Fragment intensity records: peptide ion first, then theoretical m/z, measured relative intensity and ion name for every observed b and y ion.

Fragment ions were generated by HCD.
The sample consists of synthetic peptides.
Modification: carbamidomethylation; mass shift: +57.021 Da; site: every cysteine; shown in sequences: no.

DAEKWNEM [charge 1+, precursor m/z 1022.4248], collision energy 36
150.06 2 y1
187.07 67 b2
279.10 5 y2
316.11 59 b3
393.14 7 y3
444.21 42 b4
579.22 7 y4
630.29 100 b5
707.32 34 y5
744.33 22 b6
836.36 4 y6
873.37 16 b7
907.40 2 y7

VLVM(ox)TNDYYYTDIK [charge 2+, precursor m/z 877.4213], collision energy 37
147.11 25 y1
213.16 100 b2
260.20 44 y2
312.23 16 b3
375.22 16 y3
459.26 4 b4
476.27 30 y4
639.33 32 y5
789.38 2 b7
802.40 20 y6
965.46 12 y7
1080.49 7 y8
1194.53 6 y9
1278.57 2 b10
1295.58 10 y10
1379.62 3 b11
1442.61 2 y11

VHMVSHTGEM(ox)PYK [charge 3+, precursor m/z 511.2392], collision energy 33
147.11 27 y1
237.13 100 b2
310.18 7 y2
346.17 11 b6^2
368.18 23 b3
396.69 5 b7^2
407.23 25 y3
421.19 4 y7^2
425.21 2 b8^2
467.24 3 b4
489.72 28 y8^2
533.24 14 y9^2
554.28 13 b5
563.24 19 b10^2
582.77 9 y10^2
611.77 2 b11^2
648.29 32 y11^2
683.31 3 y5
691.33 4 b6
716.82 6 y12^2
740.33 20 y6
841.38 21 y7
978.43 3 y8
1065.47 6 y9
1125.48 1 b10
1164.54 1 y10

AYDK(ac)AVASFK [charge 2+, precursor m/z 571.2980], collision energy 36
147.11 31 y1
235.11 33 b2
294.18 33 y2
350.13 10 b3
381.21 58 y3
396.73 3 y7^2
452.25 78 y4
520.24 11 b4
535.78 5 y9^2
551.32 51 y5
591.28 5 b5
622.36 85 y6
690.35 2 b6
792.46 41 y7
907.49 100 y8
1070.55 5 y9

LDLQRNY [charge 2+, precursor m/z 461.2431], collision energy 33
182.08 7 y1
229.12 32 b2
347.19 3 y5^2
452.23 21 y3
580.28 56 y4
626.36 4 b5
693.37 100 y5
740.40 4 b6
808.39 97 y6

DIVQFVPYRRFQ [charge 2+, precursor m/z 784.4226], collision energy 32
147.08 4 y1
229.12 37 b2
328.19 19 b3
433.74 4 y6^2
450.25 7 y3
456.25 18 b4
483.27 4 y7^2
556.80 3 y8^2
603.31 19 b5
606.35 2 y4
620.83 11 y9^2
637.85 13 b10^2
670.37 12 y10^2
702.38 4 b6
711.39 6 b11^2
726.91 100 y11^2
866.46 16 y6
965.53 5 y7
1112.60 6 y8
1118.60 3 b9
1240.66 4 y9
1339.73 2 y10

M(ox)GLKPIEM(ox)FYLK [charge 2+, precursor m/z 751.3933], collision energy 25
147.11 19 y1
205.06 20 b2
260.20 21 y2
318.15 71 b3
423.26 5 y3
446.24 8 b4
466.73 12 b8^2
528.78 6 y8^2
540.27 20 b9^2
570.33 3 y4
592.82 14 y9^2
621.80 15 b10^2
649.36 4 y10^2
656.38 5 b6
677.88 4 y11^2
678.34 6 b11^2
717.36 7 y5
785.42 6 b7
846.41 5 y6
932.46 5 b8
959.49 3 y7
1056.54 100 y8
1079.53 10 b9
1184.64 17 y9
1242.59 12 b10
1355.67 12 b11

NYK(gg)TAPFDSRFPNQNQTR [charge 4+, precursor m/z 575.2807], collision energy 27
175.12 3 y1
276.17 3 y2
278.11 5 b2
323.67 2 y5^2
346.67 4 b5^2
395.20 2 b6^2
404.23 6 y3
429.21 2 y7^2
481.23 2 b11^3
502.75 2 y8^2
518.27 12 y4
520.25 8 b3
536.26 87 y13^3
559.94 2 y14^3
580.80 2 y9^2
624.32 44 y10^2
646.33 6 y5
674.34 25 y16^3
681.83 81 y11^2
692.34 19 b5
728.69 4 y17^3
755.36 64 y12^2
760.37 4 y6
769.87 2 b12^2
803.89 100 y13^2
826.89 3 b13^2
839.41 9 y14^2
857.42 3 y7
889.93 4 y15^2
890.92 2 b14^2

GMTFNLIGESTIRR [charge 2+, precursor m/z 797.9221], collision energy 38
175.12 100 y1
189.07 42 b2
290.12 55 b3
409.73 6 y7^2
437.19 5 b4
466.27 11 y8^2
522.81 12 y9^2
551.23 6 b5
579.83 14 y10^2
632.38 21 y5
653.37 16 y11^2
664.31 13 b6
703.89 29 y12^2
769.41 6 y13^2
818.45 37 y7
931.53 26 y8
1044.62 10 y9
1158.66 10 y10
1406.78 4 y12
1420.73 8 b13

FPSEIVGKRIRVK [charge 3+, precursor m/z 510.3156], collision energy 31
147.11 6 y1
245.13 8 b2
428.80 1 y7^2
478.33 5 y8^2
534.87 11 y9^2
599.39 15 y10^2
642.91 100 y11^2
691.44 58 y12^2

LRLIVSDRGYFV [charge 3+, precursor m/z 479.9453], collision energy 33
118.09 42 y1
265.15 11 y2
270.19 6 b2
383.28 7 b3
477.30 10 b8^2
496.36 24 b4
505.81 26 b9^2
587.34 100 b10^2
595.43 6 b5
660.87 77 b11^2
756.37 3 y6
843.40 17 y7
942.47 3 y8

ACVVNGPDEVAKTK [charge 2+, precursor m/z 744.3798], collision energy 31
147.11 8 y1
232.08 100 b2
248.16 19 y2
331.14 100 b3
376.26 11 y3
430.21 15 b4
447.29 18 y4
529.78 6 y10^2
546.36 7 y5
579.31 10 y11^2
601.28 4 b6
628.85 13 y12^2
675.40 11 y6
708.86 7 y13^2
887.48 29 y8
944.50 69 y9
1058.55 91 y10
1157.62 55 y11
1256.68 19 y12

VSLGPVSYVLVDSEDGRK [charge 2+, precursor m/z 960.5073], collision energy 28
187.11 7 b2
357.21 12 b4
360.24 29 y3
454.27 12 b5
475.26 8 y4
553.33 11 b6
604.30 2 y5
640.37 3 b7
684.34 7 y12^2
691.34 51 y6
782.40 73 y14^2
803.43 12 b8
806.36 48 y7
810.92 100 y15^2
867.46 73 y16^2
887.45 7 b17^2
902.50 13 b9
905.43 43 y8
910.97 38 y17^2
1015.58 9 b10
1018.52 61 y9
1114.65 3 b11
1117.58 53 y10
1229.68 6 b12
1280.65 39 y11
1367.68 50 y12
1563.80 18 y14
1620.82 8 y15